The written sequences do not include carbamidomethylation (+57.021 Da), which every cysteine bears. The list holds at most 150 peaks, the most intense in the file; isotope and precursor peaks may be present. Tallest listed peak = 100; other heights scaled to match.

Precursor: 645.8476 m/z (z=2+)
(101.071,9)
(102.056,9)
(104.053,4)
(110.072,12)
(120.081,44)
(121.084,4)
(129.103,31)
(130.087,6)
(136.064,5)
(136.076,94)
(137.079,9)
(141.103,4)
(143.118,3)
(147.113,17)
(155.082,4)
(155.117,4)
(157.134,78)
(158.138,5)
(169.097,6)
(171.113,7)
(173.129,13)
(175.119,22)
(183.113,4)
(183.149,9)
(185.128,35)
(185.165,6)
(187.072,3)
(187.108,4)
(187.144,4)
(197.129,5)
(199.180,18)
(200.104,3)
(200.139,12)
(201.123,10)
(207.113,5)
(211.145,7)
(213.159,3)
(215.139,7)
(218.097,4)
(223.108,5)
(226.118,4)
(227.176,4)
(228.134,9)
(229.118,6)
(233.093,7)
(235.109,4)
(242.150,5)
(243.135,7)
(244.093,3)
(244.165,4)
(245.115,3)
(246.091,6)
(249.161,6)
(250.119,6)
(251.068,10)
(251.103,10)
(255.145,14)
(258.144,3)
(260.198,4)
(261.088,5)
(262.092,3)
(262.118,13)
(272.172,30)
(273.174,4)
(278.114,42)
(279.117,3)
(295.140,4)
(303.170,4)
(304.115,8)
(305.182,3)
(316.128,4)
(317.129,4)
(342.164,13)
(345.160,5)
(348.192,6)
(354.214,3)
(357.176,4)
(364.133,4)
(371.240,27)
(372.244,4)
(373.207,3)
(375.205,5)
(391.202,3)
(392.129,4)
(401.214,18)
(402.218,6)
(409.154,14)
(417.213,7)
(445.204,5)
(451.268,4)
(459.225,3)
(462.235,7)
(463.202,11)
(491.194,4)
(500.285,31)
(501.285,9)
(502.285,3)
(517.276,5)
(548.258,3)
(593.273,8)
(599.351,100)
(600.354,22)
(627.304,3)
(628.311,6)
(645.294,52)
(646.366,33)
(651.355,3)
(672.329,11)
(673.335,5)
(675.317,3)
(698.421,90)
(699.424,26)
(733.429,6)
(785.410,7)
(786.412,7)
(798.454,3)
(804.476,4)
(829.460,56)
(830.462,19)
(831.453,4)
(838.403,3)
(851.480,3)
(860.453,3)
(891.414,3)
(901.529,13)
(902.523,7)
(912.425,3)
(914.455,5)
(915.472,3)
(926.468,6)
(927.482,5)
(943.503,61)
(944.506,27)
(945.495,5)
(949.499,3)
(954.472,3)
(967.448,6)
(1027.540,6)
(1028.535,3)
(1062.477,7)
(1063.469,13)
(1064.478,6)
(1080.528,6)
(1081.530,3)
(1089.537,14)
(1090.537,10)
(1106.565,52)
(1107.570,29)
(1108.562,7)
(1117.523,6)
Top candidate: AIYNMVVEVPR
Estimated probability: 99%
PTMs: none | Matched intensity: 58% | Cleavages seen: 9 of 10 | Observed mass: 1289.681 Da | Residues the ladder does not order: A1-I2
Ion assignments:
y1 175.119
y2 272.172
y3 371.240
y4 500.285
y5 599.351
y6 698.421
y7 829.460
y8 943.503
y9 1106.565
b2 185.128
b3 348.192
b4 462.235
b5 593.273
y2-NH3 255.145
y3-NH3 354.214
y8-NH3 926.468
y9-NH3 1089.537
b4-NH3 445.204
b6-NH3 675.317
a2 157.134
internal VP 197.129
internal VE-CO 201.123
internal NM-CO 218.097
internal VE 229.118
internal NM 246.091
internal YN-CO 250.119
internal YN 278.114
internal NMV 345.160
internal YNM 409.154
internal MVVE 459.225
immonium E 102.056
immonium M 104.053
immonium Y 136.076
immonium Y isotope 137.079
a2 isotope 158.138
y2 isotope 273.174
internal YN isotope 279.117
y3 isotope 372.244
y4 isotope 501.285
y4 2nd isotope 502.285
y5 isotope 600.354
y6 isotope 699.424
y7 isotope 830.462
y8 isotope 944.506
y9-NH3 isotope 1090.537
y9 isotope 1107.570

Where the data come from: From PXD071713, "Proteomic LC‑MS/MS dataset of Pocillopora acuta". The sample was taken from Pocillopora acuta. The sample: material: whole larvae (pool of 10); time: planula larva. The protease used was trypsin. Mass spectrometer: Q Exactive HF. Fragmentation method: HCD.